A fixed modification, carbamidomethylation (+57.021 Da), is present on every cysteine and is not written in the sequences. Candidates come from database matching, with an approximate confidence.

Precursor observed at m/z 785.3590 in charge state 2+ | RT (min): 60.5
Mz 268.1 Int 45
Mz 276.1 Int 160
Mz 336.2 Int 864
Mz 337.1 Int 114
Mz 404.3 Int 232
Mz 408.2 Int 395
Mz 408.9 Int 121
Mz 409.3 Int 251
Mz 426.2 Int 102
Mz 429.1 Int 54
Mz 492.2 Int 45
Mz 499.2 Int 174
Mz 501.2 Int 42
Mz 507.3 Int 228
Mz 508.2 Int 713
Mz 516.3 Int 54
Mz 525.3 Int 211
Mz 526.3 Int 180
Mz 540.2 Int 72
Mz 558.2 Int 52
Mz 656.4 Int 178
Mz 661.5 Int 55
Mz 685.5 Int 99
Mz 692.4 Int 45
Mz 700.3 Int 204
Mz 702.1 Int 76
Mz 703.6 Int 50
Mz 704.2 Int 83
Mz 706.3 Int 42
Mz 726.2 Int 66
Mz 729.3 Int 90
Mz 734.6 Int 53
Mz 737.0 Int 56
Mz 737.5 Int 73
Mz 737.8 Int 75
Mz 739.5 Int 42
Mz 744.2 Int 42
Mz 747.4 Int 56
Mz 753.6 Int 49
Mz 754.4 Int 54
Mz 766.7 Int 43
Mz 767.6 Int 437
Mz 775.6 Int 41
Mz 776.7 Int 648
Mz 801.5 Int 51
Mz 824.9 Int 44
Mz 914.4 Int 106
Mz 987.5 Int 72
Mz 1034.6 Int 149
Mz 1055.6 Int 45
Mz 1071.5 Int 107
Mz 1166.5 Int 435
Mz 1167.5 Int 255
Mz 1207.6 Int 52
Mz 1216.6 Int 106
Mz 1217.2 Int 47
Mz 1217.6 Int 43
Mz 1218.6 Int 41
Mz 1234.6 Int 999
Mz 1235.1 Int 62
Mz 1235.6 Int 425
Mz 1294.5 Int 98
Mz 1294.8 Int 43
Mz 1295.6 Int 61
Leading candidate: FKQPPENETYPGY
Reliability: confident
Runners-up: -
Molecular formula: C73H100N16O23
Intensity explained: 42%
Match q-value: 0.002
From protein: UBC core domain-containing protein (AB1Y20_000591, A0AB34K5R4)
Measured neutral mass: 1568.703 Da
Stretches of unproven order: F1-K2, P5-N7, E8-T9, P11-Y13
Fragment matches:
mz,ion
336.2,y3
499.2,y4
729.3,y6
1166.5,y10
1294.5,y11
276.1,b2
404.3,b3
501.2,b4
1071.5,b9
1234.6,b10
1216.6,b10-H2O
776.7,p-H2O^2
1167.5,y10 M+1

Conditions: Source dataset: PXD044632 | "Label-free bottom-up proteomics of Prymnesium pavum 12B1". Species of origin: Prymnesium parvum. Recorded for this sample: strain: 12B1; material: lyophilized cell pellet; extract: tryptic peptides (urea/SDS lysate). Digestion enzyme: trypsin. These are CID spectra acquired on Orbitrap Fusion. Fragments were measured at unit resolution, so match them within 0.5 m/z.